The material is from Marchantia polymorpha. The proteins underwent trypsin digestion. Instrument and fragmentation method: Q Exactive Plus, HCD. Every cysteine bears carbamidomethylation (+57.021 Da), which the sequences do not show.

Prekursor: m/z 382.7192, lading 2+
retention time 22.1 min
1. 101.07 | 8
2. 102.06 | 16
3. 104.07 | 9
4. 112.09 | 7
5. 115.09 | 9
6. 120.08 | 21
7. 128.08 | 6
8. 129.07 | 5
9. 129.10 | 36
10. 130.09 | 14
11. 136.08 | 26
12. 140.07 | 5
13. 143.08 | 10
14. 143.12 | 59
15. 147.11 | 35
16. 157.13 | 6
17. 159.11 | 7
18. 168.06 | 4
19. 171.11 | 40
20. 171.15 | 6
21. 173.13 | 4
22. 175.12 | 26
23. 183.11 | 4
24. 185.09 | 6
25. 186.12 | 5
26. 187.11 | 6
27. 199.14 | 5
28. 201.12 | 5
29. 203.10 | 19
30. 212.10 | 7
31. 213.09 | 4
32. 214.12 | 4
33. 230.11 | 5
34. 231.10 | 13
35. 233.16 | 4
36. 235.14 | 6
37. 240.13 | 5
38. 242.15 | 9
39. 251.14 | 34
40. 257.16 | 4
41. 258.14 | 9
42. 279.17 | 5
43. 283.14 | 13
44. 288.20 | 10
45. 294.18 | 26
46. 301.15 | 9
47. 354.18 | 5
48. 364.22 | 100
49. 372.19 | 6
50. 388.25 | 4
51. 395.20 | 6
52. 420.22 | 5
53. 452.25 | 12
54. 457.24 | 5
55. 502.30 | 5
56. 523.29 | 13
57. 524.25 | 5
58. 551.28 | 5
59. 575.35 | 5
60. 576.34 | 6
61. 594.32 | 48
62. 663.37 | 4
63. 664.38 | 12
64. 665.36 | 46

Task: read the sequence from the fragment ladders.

Precursor record: m/z 382.7192 | charge 2+ | neutral mass 763.424 Da.

y ladder, read from the C-terminal end, beginning with water plus a proton (19.018):
y1 147.11: +128.09 = K
y2 294.18: +147.07 = F
y4 452.25: +158.07 = tentatively A + S, or G + T, order unknown
y5 523.29: +71.04 = A
y6 594.32: +71.03 = A
y7 665.36: +71.04 = A
From the last y ion to the whole peptide (MH+): 99.07 = V

Starting from a proton (1.007), the b series reads from the N-terminus:
b2 171.11: +170.10 = tentatively A + V, or G + L/I, order unknown
b3 242.15: +71.04 = A

From these steps alone: VAAA{158.07}FK.

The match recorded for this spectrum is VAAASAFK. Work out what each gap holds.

SA weighs 158.069, for the gap of 158.07.
Its calculated mass is 763.423 Da, and the precursor gives 763.424.

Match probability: 0.99
Labelled peaks:
120.08  imm F
129.10  y1-H2O
130.09  y1-NH3
143.12  a2
147.11  y1
171.11  b2
212.10  int AAS-H2O
214.12  int AAA
230.11  int AAS
242.15  b3
294.18  y2
301.15  int AAAS
452.25  y4
523.29  y5
594.32  y6
665.36  y7